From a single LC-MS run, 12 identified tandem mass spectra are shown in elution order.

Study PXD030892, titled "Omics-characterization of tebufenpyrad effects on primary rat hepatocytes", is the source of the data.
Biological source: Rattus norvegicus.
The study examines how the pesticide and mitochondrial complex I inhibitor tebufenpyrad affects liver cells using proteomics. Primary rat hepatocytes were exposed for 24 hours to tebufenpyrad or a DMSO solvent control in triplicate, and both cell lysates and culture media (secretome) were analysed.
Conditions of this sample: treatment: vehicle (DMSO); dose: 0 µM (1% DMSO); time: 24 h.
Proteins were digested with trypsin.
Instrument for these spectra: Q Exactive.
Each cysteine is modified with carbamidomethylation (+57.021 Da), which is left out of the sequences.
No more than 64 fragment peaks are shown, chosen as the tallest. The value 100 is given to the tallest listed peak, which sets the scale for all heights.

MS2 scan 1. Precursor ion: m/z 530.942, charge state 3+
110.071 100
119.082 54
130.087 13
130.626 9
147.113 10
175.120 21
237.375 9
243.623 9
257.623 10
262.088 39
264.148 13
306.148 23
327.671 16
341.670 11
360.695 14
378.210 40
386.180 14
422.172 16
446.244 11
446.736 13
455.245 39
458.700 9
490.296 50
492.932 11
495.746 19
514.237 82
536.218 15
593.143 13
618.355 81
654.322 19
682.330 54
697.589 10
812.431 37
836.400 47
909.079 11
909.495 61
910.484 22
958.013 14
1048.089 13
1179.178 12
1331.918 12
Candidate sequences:
- DNRQPAPGHQTTLR [very high, 99%]
Molecular formula: C65H107N25O22 | Taxon: Rattus norvegicus | Observed mass: 1589.804 Da
Assignments:
| m/z | ion |
|---|---|
| 175.12 | y1 |
| 490.30 | y4 |
| 618.36 | y5 |
| 378.21 | y6++ |
| 812.43 | y7 |
| 909.50 | y8 |
| 455.25 | y8++ |
| 386.18 | b3 |
| 514.24 | b4 |
| 257.62 | b4++ |
| 306.15 | b5++ |
| 682.33 | b6 |
| 341.67 | b6++ |
| 836.40 | b8 |
| 446.24 | y8-H2O++ |
| 446.74 | y8-NH3++ |
| 110.07 | imm(H) |

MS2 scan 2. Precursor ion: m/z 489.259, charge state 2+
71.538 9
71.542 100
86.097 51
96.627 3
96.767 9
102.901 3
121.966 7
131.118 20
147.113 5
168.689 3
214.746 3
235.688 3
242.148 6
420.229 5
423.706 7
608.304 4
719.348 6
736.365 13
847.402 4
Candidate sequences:
- LQQTSCLK [very high, 99%]
Molecular formula: C40H72N12O14S | Taxon: Rattus norvegicus | Observed mass: 976.503 Da
Assignments:
| m/z | ion |
|---|---|
| 147.11 | y1 |
| 420.23 | y3 |
| 608.30 | y5 |
| 736.37 | y6 |
| 242.15 | b2 |
| 719.35 | y6-NH3 |
| 847.40 | y7-NH3 |
| 423.71 | y7-H2O++ |
| 86.10 | imm(L/I) |

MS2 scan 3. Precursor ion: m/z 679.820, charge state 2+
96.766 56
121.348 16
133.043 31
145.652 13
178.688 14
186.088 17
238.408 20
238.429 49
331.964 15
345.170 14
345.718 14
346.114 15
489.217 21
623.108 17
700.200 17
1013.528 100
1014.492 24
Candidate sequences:
- ANCPNTLVGCPR [high, 90%]
Molecular formula: C54H91N19O18S2 | Taxon: Rattus norvegicus | Observed mass: 1357.625 Da
Assignments:
| m/z | ion |
|---|---|
| 489.22 | y4 |
| 1013.53 | y9 |
| 186.09 | b2 |
| 346.11 | b3 |
| 133.04 | imm(C(cam)) |

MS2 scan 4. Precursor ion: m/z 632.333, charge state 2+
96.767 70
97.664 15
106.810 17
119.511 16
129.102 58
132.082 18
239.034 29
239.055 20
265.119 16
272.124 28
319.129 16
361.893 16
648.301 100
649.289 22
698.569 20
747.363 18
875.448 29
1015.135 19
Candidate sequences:
- STTVKVPMMNR [high, 90%]
Molecular formula: C52H94N16O16S2 | Observed mass: 1262.651 Da
Assignments:
| m/z | ion |
|---|---|
| 648.30 | y5 |
| 747.36 | y6 |
| 875.45 | y7 |
| 272.12 | b3-H2O |

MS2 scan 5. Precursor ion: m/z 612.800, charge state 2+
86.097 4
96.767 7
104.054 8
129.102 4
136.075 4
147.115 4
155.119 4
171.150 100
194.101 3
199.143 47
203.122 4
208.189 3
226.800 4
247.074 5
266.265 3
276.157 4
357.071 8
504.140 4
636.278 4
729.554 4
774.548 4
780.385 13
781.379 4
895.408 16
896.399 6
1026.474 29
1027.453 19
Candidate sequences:
- VVMDYNNLEK [very high, 99%]
Molecular formula: C53H85N13O18S | Taxon: Rattus norvegicus | Observed mass: 1223.585 Da
Assignments:
| m/z | ion |
|---|---|
| 147.12 | y1 |
| 276.16 | y2 |
| 780.39 | y6 |
| 895.41 | y7 |
| 1026.47 | y8 |
| 199.14 | b2 |
| 129.10 | y1-H2O |
| 171.15 | a2 |
| 247.07 | internal MD |
| 86.10 | imm(L/I) |
| 104.05 | imm(M) |
| 136.08 | imm(Y) |

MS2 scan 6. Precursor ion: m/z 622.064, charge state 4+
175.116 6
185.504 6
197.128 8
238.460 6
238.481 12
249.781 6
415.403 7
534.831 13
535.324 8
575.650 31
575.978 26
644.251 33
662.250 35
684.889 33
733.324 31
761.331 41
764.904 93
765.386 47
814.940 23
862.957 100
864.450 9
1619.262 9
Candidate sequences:
- REECSVPVCGQDRVTVEVIPR [high, 90%]
Molecular formula: C102H173N33O35S2 | Taxon: Bos taurus | Observed mass: 2484.227 Da
Assignments:
| m/z | ion |
|---|---|
| 175.12 | y1 |
| 534.83 | y9++ |
| 684.89 | y12++ |
| 764.90 | y13++ |
| 862.96 | y15++ |
| 575.65 | y15+++ |
| 662.25 | b5 |
| 761.33 | b6 |
| 644.25 | b5-H2O |
| 197.13 | internal VP |

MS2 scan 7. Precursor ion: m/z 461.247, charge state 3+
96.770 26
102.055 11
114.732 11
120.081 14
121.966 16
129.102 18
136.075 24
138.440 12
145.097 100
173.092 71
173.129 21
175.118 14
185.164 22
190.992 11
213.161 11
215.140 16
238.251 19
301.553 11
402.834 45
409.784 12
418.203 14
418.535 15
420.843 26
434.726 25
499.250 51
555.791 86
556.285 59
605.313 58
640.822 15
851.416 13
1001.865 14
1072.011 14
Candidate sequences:
- TAVLESMTAFRR [high, 90%]
Molecular formula: C59H100N18O18S | Taxon: Rattus norvegicus | Observed mass: 1380.719 Da
Assignments:
| m/z | ion |
|---|---|
| 175.12 | y1 |
| 434.73 | y7++ |
| 499.25 | y8++ |
| 555.79 | y9++ |
| 605.31 | y10++ |
| 173.09 | b2 |
| 851.42 | y7-NH3 |
| 145.10 | a2 |
| 185.16 | internal VL-CO |
| 213.16 | internal VL |
| 102.06 | imm(E) |
| 120.08 | imm(F) |

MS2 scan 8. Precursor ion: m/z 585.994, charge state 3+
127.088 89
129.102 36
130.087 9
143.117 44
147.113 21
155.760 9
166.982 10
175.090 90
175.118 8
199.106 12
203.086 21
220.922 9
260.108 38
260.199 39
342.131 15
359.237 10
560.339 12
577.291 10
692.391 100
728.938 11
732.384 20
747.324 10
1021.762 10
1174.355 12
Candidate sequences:
- AMGLPEDLIQKGKDIK [high, 90%]
Molecular formula: C77H134N20O24S | Taxon: Rattus norvegicus | Observed mass: 1754.960 Da
Assignments:
| m/z | ion |
|---|---|
| 147.11 | y1 |
| 260.20 | y2 |
| 560.34 | y5 |
| 692.39 | y12++ |
| 203.09 | b2 |
| 260.11 | b3 |
| 129.10 | y1-H2O |
| 130.09 | y1-NH3 |
| 175.09 | a2 |
| 342.13 | internal PED |

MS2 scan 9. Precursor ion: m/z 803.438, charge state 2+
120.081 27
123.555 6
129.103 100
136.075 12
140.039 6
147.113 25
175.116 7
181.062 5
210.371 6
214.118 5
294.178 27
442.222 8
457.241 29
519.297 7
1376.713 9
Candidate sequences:
- KTSMVLVNYIYFK [high, 90%]
Molecular formula: C77H120N16O19S | Observed mass: 1604.861 Da
Assignments:
| m/z | ion |
|---|---|
| 147.11 | y1 |
| 294.18 | y2 |
| 457.24 | y3 |
| 1376.71 | y11 |
| 129.10 | y1-H2O |
| 214.12 | internal VN |
| 120.08 | imm(F) |
| 136.08 | imm(Y) |

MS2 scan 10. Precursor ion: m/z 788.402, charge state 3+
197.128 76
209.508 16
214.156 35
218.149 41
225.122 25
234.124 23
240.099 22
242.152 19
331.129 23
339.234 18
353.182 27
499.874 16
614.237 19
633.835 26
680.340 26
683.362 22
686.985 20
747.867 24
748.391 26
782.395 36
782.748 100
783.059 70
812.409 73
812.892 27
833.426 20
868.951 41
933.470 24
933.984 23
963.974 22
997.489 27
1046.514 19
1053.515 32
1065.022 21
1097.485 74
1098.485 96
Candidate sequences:
- QLQQELEEVSTRLEPYMAAK [high, 90%]
Molecular formula: C102H167N27O35S | Taxon: Rattus norvegicus | Observed mass: 2362.184 Da
Assignments:
| m/z | ion |
|---|---|
| 218.15 | y2 |
| 680.34 | y6 |
| 633.84 | y11++ |
| 683.36 | y12++ |
| 812.41 | y14++ |
| 868.95 | y15++ |
| 933.47 | y16++ |
| 997.49 | y17++ |
| 242.15 | b2 |
| 225.12 | b2-NH3 |
| 353.18 | b3-NH3 |
| 833.43 | b14-H2O++ |
| 963.97 | b16-NH3++ |
| 1065.02 | b18-NH3++ |
| 214.16 | a2 |
| 782.40 | precursor-H2O+++ |

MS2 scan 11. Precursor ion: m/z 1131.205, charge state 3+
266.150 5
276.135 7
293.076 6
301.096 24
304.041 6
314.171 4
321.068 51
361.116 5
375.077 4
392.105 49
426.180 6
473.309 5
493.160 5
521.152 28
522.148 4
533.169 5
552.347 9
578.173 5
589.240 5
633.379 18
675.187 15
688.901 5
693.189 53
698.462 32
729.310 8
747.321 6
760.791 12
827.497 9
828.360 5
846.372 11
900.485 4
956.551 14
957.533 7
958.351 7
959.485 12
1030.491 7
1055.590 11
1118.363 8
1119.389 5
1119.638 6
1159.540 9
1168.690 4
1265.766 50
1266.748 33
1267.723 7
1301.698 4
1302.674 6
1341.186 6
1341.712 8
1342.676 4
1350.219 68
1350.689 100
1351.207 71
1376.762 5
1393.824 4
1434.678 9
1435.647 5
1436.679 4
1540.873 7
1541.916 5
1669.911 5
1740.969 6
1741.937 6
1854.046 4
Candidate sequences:
- CCAEGDPPACYGTVLAEFQPLVEEPKNLVK [very high, 99%]
Molecular formula: C148H231N37O48S3 | Taxon: Rattus norvegicus | Observed mass: 3390.593 Da
Assignments:
| m/z | ion |
|---|---|
| 473.31 | y4 |
| 698.46 | y6 |
| 827.50 | y7 |
| 956.55 | y8 |
| 1055.59 | y9 |
| 1168.69 | y10 |
| 1265.77 | y11 |
| 633.38 | y11++ |
| 1393.82 | y12 |
| 1540.87 | y13 |
| 1669.91 | y14 |
| 1740.97 | y15 |
| 1854.05 | y16 |
| 1301.70 | y23++ |
| 1350.22 | y24++ |
| 321.07 | b2 |
| 392.11 | b3 |
| 521.15 | b4 |
| 578.17 | b5 |
| 693.19 | b6 |
| 958.35 | b9 |
| 1118.36 | b10 |
| 1376.76 | y12-NH3 |
| 688.90 | y12-NH3++ |
| 1341.19 | y24-H2O++ |
| 1341.71 | y24-NH3++ |
| 675.19 | b6-H2O |
| 293.08 | a2 |
| 266.15 | internal PPA |
| 276.14 | internal FQ |
| 314.17 | internal LAE |
| 361.12 | internal CAE |
| 426.18 | internal PPAC |

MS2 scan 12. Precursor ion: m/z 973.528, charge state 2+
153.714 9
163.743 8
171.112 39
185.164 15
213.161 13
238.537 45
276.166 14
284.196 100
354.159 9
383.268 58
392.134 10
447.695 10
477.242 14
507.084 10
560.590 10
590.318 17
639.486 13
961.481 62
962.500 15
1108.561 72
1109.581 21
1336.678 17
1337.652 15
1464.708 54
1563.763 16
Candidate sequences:
- AVIVVQDIFGWQLSNTR [very high, 99%]
Molecular formula: C89H140N24O25 | Taxon: Rattus norvegicus | Observed mass: 1945.041 Da
Assignments:
| m/z | ion |
|---|---|
| 276.17 | y2 |
| 477.24 | y4 |
| 590.32 | y5 |
| 961.48 | y8 |
| 1108.56 | y9 |
| 1336.68 | y11 |
| 1464.71 | y12 |
| 1563.76 | y13 |
| 171.11 | b2 |
| 284.20 | b3 |
| 383.27 | b4 |